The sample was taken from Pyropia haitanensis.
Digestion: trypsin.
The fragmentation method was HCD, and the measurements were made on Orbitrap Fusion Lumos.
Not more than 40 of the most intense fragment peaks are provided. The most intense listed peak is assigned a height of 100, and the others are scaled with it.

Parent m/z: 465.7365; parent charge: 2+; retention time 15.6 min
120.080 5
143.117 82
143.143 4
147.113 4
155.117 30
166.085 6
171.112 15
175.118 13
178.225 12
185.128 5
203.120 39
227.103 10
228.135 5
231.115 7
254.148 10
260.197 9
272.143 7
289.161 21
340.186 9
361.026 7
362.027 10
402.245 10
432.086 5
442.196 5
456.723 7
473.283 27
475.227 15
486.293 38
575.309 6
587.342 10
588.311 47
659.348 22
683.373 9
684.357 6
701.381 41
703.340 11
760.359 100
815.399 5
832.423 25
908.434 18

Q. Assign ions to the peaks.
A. y1 +R 175.118, y2 +N 289.161, y3 +L 402.245, y4 +A 473.283, y5 +D 588.311, y6 +D 703.340, y7 +G 760.359, b2 +GL 171.112, b3 +G 228.135, a2 143.117, internal AL 185.128

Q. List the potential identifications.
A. GLGDDALNR
Posterior probability: 99%
Further peaks fit a co-eluting peptide: VMNTPEIK, charge 2, m/z 466.25; its peaks: y1 147.113, b2 231.115, y2 260.197, y4 486.293, y5 587.342, y6 701.381, y7 832.423